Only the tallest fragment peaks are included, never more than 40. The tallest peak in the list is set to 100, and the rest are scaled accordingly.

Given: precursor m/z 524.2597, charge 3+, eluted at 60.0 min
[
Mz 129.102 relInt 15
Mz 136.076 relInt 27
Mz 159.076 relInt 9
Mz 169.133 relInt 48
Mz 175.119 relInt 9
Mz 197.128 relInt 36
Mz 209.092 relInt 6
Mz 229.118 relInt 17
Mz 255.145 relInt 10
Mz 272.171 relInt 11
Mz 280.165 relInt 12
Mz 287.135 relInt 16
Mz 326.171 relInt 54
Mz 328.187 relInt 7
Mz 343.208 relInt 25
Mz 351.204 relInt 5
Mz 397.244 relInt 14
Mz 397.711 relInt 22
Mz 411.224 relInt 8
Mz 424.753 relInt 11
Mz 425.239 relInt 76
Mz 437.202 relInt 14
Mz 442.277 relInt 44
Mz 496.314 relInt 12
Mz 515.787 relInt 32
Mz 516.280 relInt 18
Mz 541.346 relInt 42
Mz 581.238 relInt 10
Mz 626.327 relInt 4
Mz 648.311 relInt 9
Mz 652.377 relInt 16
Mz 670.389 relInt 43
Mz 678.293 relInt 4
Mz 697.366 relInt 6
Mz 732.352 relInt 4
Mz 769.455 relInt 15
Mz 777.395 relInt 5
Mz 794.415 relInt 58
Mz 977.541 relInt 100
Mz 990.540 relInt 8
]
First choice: TGQMYPVPANHLDK [0.99]
Formula: C69H107N19O21S | Precursor error: -2.3 ppm | Explained intensity: 21% | Bond coverage: 7 of 13 | From protein: DNA replication ATP-dependent helicase/nuclease DNA2 (DNA2, P51530) | Residues: 338-351 | Taxon: Homo sapiens | Observed mass: 1569.757 Da | Order not fixed by the main ion series: T1-G2, M4-Y5, N10-K14
Annotation:
  129.10 y1-H2O+
  136.08 Y immonium
  159.08 b2+
  287.14 b3+
  397.71 y7++
  581.24 b5+
  626.33 y5+
  678.29 b6+
  697.37 y6+
  777.40 y7-NH3+
  794.42 y7+
  990.54 y9+

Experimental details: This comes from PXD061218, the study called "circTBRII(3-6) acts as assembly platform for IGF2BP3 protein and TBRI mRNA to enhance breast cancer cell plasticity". Derived from Homo sapiens. Experimental condition: strain: MDA-MB-231; material: cell lysate; extract: RNA pull-down with biotinylated antisense probe, on-bead tryptic digest. Proteins were digested with trypsin. These are HCD spectra acquired on Orbitrap Exploris 480.